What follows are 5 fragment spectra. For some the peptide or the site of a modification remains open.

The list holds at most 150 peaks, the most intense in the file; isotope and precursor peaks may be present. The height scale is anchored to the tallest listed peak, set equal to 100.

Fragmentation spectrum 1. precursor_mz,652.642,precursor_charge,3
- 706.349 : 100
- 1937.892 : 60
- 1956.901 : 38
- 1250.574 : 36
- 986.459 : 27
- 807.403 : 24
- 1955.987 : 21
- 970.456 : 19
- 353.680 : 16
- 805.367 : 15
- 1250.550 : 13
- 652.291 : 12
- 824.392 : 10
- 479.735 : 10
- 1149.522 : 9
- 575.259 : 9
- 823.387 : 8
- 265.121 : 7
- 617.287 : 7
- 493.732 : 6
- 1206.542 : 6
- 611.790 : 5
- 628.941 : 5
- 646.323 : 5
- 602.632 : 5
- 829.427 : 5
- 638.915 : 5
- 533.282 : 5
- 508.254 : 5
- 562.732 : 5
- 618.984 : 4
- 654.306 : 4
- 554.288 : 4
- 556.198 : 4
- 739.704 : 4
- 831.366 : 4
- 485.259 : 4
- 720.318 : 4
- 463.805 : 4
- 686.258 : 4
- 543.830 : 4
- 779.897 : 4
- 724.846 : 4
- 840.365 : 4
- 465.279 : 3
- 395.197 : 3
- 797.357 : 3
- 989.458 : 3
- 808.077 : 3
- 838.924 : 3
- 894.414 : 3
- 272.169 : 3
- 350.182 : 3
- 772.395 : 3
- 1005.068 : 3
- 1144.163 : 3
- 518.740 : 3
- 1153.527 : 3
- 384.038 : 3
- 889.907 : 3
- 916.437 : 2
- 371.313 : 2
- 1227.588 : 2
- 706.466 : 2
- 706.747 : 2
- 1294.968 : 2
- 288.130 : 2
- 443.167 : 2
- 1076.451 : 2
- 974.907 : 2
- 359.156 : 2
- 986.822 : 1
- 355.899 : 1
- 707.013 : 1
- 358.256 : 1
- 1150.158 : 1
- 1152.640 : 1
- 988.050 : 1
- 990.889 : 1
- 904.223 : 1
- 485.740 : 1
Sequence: HIK[hydroxyisobutyryl]ENDYYTPTGEFR
ID confidence: very weak
Measured neutral mass: 1954.904 Da
Annotated peaks: 508.254 y(4); 706.349 y(6); 353.680 y(6)++; 807.403 y(7); 970.456 y(8); 485.740 y(8)++; 465.279 b(3); 823.387 b(6); 986.459 b(7); 493.732 b(7)++; 1149.522 b(8); 575.259 b(8)++; 1250.574 b(9); 724.846 b(11)++; 395.197 y(7)-H2O++; 617.287 b(9)-NH3++; 265.121 int. YT

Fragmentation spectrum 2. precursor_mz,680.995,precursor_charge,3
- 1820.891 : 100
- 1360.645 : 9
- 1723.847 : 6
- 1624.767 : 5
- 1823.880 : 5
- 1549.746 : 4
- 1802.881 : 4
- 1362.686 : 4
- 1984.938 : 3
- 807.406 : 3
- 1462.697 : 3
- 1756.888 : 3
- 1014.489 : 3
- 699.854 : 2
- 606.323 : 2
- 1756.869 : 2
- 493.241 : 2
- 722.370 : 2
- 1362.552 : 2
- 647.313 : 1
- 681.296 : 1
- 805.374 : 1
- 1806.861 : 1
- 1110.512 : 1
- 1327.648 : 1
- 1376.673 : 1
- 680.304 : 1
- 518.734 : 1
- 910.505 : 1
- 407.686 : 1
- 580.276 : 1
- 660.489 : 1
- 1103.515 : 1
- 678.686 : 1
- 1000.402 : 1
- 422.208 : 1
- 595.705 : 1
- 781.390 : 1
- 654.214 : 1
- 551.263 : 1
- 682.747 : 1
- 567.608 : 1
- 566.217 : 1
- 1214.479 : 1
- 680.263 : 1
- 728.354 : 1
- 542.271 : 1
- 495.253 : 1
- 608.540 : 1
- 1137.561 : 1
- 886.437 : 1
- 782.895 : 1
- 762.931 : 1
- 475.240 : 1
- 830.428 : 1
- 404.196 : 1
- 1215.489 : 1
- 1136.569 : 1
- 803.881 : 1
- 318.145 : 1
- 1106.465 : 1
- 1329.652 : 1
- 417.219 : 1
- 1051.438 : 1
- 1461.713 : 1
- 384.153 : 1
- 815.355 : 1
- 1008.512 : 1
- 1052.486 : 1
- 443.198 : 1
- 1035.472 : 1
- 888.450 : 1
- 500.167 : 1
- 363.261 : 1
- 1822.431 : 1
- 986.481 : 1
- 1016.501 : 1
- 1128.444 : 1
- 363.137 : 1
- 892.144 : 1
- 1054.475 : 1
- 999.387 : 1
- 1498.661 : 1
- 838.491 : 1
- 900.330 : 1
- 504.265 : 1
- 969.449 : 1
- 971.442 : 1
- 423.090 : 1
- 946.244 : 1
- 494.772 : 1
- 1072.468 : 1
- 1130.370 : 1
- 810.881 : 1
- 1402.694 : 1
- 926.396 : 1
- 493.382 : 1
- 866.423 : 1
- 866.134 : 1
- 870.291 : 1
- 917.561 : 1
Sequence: GYPVYSHTEK[Lactyl]SNIAM[Oxidation]QK
ID confidence: weak
Measured neutral mass: 2039.963 Da
Annotated peaks: 422.208 y(3); 493.241 y(4); 606.323 y(5); 807.406 y(7); 504.265 y(8)++; 1136.569 y(9); 1461.713 y(12); 1624.767 y(13); 1723.847 y(14); 1820.891 y(15); 318.145 b(3); 417.219 b(4); 580.276 b(5); 404.196 y(3)-H2O; 495.253 y(8)-H2O++; 803.881 y(13)-H2O++; 1756.888 y(15)-CH4SO; 1802.881 y(15)-H2O

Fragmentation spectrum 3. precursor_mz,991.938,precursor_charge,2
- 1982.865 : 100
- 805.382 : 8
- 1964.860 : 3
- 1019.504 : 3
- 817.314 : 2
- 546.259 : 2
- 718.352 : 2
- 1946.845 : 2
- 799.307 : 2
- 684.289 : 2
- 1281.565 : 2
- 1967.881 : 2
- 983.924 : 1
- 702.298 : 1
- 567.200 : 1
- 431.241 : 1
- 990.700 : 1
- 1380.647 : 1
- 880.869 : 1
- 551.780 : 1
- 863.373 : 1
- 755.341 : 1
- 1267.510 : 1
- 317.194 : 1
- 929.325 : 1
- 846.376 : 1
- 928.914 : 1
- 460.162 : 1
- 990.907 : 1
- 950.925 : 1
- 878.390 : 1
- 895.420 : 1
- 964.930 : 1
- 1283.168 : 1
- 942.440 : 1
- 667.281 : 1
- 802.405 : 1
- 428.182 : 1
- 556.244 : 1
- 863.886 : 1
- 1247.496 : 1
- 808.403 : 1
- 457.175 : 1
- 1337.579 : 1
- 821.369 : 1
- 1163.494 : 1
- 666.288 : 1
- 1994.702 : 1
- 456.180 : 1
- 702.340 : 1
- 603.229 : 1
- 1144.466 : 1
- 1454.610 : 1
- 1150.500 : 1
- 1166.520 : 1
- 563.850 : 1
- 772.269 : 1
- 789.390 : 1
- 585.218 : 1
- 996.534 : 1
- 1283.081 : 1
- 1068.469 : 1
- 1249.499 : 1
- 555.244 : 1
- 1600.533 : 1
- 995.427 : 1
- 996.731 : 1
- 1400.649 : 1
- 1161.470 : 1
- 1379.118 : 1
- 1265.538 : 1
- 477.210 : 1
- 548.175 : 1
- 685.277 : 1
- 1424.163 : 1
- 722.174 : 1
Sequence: EQESEVDM[Oxidation]K[hydroxyisobutyryl]SATDNAAR
ID confidence: strong
Molecular formula: C77H127N23O36S | Calculated monoisotopic mass: 1981.8535 Da | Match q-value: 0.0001 | From protein: NADH dehydrogenase [ubiquinone] iron-sulfur protein 8, mitochondrial (Ndufs8, Q8K3J1) | Protein's organism: Mus musculus | Measured neutral mass: 1981.861 Da | Order not fixed by the main ion series: E1-Q2, E3-S4, A11-T12, A15-R17
Annotated peaks: 317.194 y(3); 431.241 y(4); 546.259 y(5); 718.352 y(7); 805.382 y(8); 1019.504 y(9); 1281.565 y(11); 1380.647 y(12); 755.341 y(13)++; 863.373 y(15)++; 603.229 b(5); 702.298 b(6); 817.314 b(7); 1265.538 b(10); 456.180 b(4)-H2O; 585.218 b(5)-H2O; 684.289 b(6)-H2O; 685.277 b(6)-NH3; 799.307 b(7)-H2O; 1161.470 b(9)-NH3; 1247.496 b(10)-H2O; 1982.865 p

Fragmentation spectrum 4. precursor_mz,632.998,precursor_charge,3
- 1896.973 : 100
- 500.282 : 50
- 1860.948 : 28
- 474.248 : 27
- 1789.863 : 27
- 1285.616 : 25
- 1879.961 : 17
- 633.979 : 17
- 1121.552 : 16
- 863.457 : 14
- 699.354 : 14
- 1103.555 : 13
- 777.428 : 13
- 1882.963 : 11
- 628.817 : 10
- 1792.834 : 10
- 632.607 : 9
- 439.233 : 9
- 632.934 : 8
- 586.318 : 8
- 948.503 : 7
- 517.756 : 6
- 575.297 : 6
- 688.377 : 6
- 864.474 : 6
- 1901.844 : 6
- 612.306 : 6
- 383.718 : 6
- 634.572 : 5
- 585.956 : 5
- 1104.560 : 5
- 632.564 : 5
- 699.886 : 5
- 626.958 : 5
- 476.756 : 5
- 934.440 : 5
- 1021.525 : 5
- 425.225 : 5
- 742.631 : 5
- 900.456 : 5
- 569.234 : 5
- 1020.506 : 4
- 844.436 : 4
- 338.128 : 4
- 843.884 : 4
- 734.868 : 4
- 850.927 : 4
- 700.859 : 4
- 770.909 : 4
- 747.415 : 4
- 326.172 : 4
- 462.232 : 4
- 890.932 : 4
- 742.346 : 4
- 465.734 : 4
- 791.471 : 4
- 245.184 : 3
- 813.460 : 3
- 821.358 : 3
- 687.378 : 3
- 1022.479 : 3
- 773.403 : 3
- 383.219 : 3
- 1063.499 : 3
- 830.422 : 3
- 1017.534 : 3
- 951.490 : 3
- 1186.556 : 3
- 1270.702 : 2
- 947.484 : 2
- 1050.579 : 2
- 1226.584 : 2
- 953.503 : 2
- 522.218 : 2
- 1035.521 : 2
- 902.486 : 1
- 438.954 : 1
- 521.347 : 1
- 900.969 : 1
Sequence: VPEHAK[hydroxyisobutyryl]QASSYIPLDR
ID confidence: moderate
Measured neutral mass: 1895.972 Da
Annotated peaks: 500.282 y(4); 863.457 y(7); 1021.525 y(9); 575.297 y(10)++; 850.927 y(14)++; 326.172 b(3); 947.484 b(8); 474.248 b(8)++; 517.756 b(9)++; 1121.552 b(10); 699.354 b(12)++; 890.932 y(15)-NH3++; 465.734 b(8)-NH3++; 1103.555 b(10)-H2O; 1896.973 p; 1104.560 b(10)-H2O M+1

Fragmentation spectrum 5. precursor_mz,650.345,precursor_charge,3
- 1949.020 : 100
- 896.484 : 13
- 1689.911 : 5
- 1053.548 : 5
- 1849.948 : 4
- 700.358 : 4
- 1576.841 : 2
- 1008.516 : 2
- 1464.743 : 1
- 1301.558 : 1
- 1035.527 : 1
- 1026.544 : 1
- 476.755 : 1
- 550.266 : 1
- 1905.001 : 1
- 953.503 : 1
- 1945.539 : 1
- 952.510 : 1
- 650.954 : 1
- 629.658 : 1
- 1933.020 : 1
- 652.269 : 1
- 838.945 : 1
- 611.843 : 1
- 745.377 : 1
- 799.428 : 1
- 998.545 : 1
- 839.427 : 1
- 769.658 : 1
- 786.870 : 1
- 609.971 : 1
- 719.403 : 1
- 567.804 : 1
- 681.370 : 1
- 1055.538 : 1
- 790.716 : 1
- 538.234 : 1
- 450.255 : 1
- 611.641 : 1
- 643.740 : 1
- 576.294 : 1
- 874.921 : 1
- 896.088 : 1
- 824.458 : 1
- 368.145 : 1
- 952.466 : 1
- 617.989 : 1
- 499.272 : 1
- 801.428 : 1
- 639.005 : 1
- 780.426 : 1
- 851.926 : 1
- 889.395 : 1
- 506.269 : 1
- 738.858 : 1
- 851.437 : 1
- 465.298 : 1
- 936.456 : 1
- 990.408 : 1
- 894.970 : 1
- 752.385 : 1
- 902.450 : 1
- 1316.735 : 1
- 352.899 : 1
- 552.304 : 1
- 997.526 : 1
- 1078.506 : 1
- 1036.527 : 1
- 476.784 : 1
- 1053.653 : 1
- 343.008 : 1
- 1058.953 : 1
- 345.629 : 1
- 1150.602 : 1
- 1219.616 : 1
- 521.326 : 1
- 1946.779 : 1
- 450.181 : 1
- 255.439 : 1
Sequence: VC[Carbamidomethyl]LLHEK[Lactyl]TPVSEHVTK
ID confidence: weak
Measured neutral mass: 1948.013 Da
Annotated peaks: 700.358 y(6); 799.428 y(7); 896.484 y(8); 997.526 y(9); 499.272 y(9)++; 1576.841 y(13); 1689.911 y(14); 1849.948 y(15); 752.385 b(6); 952.510 b(7); 476.755 b(7)++; 1053.548 b(8); 1150.602 b(9); 851.437 b(14)++; 1035.527 b(8)-H2O; 1949.020 p; 550.266 int. PVSEH; 1036.527 b(8)-H2O M+1

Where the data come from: The sample derives from Mus musculus. Enzyme used for proteolysis: trypsin. Mass spectrometer used: timsTOF Pro. Multiply charged fragments may be listed at their singly charged m/z, since the data were charge-deconvoluted.